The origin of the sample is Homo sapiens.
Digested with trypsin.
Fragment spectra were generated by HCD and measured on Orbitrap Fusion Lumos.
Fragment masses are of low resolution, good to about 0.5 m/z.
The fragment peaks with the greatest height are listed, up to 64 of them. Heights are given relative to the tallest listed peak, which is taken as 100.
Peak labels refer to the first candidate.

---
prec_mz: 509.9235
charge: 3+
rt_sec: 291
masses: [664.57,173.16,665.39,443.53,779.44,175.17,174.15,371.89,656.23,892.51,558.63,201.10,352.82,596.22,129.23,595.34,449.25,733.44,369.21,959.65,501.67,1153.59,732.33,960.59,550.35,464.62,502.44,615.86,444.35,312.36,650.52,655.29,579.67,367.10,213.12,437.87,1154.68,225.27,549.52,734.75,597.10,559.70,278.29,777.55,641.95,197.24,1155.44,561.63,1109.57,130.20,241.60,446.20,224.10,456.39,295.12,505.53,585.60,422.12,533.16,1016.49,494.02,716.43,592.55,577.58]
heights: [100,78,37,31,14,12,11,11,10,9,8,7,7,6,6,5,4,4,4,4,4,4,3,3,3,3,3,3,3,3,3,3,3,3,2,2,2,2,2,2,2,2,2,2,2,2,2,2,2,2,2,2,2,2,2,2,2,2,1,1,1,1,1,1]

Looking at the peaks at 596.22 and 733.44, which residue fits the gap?
The difference is 137.22, which corresponds to histidine (H), residue mass 137.06.

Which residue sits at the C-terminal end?
It is arginine (R).

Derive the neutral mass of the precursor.
The value is 1526.749 Da, the product of (m/z − 1.00728) and 3.

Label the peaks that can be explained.
175.17 y1 +R
312.36 y2 +H
449.25 y3 +H
225.27 y3^2
596.22 y4 +F
733.44 y5 +H
959.65 y7 +PE
558.63 y8^2 +R
615.86 y9^2 +D
664.57 y10^2 +P
443.53 y10^3
201.10 b2 +SI
656.23 y10-NH3^2
173.16 a2
597.10 y4 iso1
960.59 y7 iso1

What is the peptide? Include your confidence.
SIPDRPEHFHHR (confident, 99%)

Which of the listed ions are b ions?
b2.

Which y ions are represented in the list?
y1, y2, y3, y4, y5, y7, y8, y9 and y10.

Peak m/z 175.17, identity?
The peak at m/z 175.17 is y1: the last residue (R), charge 1+.